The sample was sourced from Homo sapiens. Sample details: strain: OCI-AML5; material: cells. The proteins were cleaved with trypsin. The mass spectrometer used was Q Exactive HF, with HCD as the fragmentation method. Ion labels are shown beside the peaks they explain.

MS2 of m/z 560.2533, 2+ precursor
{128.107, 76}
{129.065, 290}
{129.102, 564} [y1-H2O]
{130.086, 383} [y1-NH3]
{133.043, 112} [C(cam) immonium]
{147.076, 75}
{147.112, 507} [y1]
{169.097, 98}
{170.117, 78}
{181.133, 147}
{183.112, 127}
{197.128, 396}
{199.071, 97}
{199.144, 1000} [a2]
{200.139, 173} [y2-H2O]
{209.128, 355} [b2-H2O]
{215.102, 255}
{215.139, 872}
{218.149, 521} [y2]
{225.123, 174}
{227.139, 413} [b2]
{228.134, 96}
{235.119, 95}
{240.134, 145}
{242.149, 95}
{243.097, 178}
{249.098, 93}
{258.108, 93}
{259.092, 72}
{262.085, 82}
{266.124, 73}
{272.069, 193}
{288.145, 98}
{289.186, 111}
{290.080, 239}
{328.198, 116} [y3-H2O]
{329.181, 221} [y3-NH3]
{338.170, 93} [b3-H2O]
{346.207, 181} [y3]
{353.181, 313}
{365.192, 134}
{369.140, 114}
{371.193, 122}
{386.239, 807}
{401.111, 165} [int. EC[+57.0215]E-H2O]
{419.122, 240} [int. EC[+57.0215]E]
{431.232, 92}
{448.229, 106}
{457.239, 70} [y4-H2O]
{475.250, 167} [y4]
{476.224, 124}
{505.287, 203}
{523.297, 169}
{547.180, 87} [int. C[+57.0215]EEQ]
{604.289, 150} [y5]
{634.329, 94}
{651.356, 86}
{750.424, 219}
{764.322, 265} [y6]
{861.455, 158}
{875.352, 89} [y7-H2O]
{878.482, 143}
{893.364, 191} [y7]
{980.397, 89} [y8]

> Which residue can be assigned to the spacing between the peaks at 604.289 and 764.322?
The peaks are 160.033 apart, matching cysteine (C) with carbamidomethylation with residue mass 160.031.

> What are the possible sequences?
[+26.0157]-LSEC[+57.0215]EEQAK, probability 0.90

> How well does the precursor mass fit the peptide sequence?
The computed m/z is 560.2530; the error is therefore +0.6 ppm.

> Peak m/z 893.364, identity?
m/z 893.364: y7, the last 7 residues (ECEEQAK), charge 1+.

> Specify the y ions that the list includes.
y1, y2, y3, y4, y5, y6, y7 and y8.

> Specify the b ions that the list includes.
b2.